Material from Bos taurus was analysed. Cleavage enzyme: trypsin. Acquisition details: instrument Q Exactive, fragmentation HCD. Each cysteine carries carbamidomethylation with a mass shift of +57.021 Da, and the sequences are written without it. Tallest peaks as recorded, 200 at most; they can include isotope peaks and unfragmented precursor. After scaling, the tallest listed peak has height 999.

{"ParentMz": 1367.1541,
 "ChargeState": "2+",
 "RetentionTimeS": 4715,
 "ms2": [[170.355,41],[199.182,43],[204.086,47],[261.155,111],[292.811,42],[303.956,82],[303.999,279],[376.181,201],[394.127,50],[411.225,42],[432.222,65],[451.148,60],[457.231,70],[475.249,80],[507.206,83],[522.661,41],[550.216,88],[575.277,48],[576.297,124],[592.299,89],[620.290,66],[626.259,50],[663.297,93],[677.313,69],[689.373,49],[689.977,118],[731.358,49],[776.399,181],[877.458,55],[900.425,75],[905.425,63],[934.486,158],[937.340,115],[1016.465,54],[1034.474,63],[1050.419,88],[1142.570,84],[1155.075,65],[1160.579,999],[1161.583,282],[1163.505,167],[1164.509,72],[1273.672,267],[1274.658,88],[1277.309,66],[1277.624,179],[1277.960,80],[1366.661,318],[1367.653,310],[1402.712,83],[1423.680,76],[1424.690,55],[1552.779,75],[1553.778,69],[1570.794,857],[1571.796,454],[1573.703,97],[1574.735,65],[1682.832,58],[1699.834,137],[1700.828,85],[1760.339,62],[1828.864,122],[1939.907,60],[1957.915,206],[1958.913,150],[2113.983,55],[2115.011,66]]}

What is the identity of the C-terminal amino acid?
Lysine, i.e. K.

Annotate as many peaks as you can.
[(199.18, "a2+"), (261.16, "y2+"), (376.18, "y3+"), (411.23, "internal PAEL"), (451.15, "internal DDYG"), (457.23, "b4+"), (475.25, "y4+"), (507.21, "internal IDDY"), (576.30, "y5+"), (592.30, "a5+"), (620.29, "b5+"), (677.31, "b6+"), (689.37, "y6+"), (877.46, "y8+"), (905.43, "b8+"), (934.49, "y9+"), (1016.47, "b9-H2O+"), (1034.47, "b9+"), (1142.57, "y11-H2O+"), (1160.58, "y11+"), (1161.58, "y11+ M+1"), (1163.51, "b10+"), (1164.51, "b10+ M+1"), (1273.67, "y12+"), (1402.71, "y13+"), (1552.78, "y15-H2O+"), (1553.78, "y15-H2O+ M+1"), (1570.79, "y15+"), (1571.80, "y15+ M+1"), (1573.70, "b14+"), (1682.83, "y16-NH3+"), (1699.83, "y16+"), (1700.83, "y16+ M+1"), (1828.86, "y17+"), (1939.91, "b18-H2O+"), (1957.92, "b18+"), (1958.91, "b18+ M+1"), (2113.98, "y20+")]

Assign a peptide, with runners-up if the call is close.
LIDDYGVEEEPAELPEGTSLTVDNK, probability 99%